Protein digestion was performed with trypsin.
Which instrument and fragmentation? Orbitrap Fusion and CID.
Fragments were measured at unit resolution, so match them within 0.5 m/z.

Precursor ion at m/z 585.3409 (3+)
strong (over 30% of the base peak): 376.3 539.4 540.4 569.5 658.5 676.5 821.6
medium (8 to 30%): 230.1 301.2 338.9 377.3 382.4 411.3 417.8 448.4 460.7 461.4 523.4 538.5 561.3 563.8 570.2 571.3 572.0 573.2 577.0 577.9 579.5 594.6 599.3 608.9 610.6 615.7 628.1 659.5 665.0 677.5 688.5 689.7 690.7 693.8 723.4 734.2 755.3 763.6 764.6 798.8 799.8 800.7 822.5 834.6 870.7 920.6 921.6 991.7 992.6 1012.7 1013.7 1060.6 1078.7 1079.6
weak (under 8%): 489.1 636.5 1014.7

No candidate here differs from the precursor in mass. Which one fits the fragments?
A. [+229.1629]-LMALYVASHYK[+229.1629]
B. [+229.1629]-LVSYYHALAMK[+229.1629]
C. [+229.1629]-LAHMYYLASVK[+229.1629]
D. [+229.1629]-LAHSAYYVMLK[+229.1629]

A, peptide [+229.1629]-LMALYVASHYK[+229.1629]. Series b and y, matched ions: 14 for A, 4 for B, 3 for C and 4 for D.

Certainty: very high
Interpreted peaks:
376.3 y1
539.4 y2
676.5 y3
338.9 y3 2+
763.6 y4
382.4 y4 2+
834.6 y5
417.8 y5 2+
658.5 b4
821.6 b5
411.3 b5 2+
920.6 b6
991.7 b7
1078.7 b8
579.5 precursor-H2O 3+
377.3 y1 13C
540.4 y2 13C
659.5 b4 13C
677.5 y3 13C
764.6 y4 13C
822.5 b5 13C
921.6 b6 13C
992.6 b7 13C
1079.6 b8 13C